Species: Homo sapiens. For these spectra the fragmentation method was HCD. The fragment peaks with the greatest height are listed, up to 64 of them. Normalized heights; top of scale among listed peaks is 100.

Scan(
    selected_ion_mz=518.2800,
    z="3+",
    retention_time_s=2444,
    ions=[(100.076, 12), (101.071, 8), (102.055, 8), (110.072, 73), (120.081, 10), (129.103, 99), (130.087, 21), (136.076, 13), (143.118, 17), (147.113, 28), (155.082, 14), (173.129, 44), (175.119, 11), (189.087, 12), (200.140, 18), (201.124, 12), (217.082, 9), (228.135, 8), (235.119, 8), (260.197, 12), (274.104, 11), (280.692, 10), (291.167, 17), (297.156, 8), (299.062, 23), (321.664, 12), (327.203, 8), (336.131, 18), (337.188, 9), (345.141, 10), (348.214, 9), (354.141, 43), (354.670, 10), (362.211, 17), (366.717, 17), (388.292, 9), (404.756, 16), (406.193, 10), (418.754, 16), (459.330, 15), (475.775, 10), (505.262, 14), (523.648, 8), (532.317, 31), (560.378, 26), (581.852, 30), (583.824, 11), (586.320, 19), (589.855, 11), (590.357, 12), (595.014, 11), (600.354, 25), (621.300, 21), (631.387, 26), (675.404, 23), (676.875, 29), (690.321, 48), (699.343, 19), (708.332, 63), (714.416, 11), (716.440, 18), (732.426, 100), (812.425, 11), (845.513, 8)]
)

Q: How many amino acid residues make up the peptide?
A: Peptide length = 15 residues.

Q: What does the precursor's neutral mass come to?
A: With 1.00728 as the proton mass, (m/z − 1.00728) × 3 = 1551.818 Da.

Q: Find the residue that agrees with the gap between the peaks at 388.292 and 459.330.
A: The match is alanine (A): gap 71.038, residue mass 71.037.

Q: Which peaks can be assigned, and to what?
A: y2 (260.197), y3 (388.292), y4 (459.330), y5 (560.378), y5 2+ (280.692), y6 (675.404), y7 (732.426), y7 2+ (366.717), y8 (845.513), y12 2+ (600.354), b2 (217.082), b3 (354.141), b6 (621.300), b7 (708.332), b7 2+ (354.670), y7-H2O (714.416), b3-H2O (336.131), b7-H2O (690.321), a2 (189.087), int(PG) (155.082), int(LS-CO) (173.129), int(AK) (200.140), int(LS) (201.124), int(HP) (235.119), int(GDT) (274.104), int(GDTA) (345.141), imm(E) (102.055), imm(H) (110.072)

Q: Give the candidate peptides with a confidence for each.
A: SEHPGLSIGDTAKKL
Chance of being right: 90%

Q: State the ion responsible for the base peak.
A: The m/z 732.426 peak is y7, meaning the last 7 residues (GDTAKKL), charge 1+.

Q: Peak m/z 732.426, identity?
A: m/z 732.426 represents y7, namely the last 7 residues (GDTAKKL), charge 1+.

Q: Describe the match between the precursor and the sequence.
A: Calculation gives m/z 518.2825, hence an error of -4.8 ppm.